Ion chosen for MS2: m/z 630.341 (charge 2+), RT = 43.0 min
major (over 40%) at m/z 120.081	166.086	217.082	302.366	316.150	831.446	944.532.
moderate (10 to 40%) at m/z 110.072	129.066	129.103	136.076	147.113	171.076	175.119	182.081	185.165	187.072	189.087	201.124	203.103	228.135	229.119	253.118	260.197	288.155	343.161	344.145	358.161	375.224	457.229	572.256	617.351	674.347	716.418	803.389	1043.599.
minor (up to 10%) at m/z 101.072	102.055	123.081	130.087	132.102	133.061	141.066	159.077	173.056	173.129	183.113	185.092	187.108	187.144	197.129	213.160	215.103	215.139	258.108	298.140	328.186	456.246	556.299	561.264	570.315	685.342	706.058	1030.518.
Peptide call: unidentified

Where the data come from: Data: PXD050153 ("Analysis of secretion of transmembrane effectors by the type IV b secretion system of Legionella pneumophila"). The sample under study is from Legionella pneumophila. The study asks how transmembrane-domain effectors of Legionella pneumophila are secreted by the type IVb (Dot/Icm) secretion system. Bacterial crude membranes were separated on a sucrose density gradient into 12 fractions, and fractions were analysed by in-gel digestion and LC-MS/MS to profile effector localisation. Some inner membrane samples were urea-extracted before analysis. Digest: trypsin. The spectra come from Q Exactive, and fragmentation was by HCD.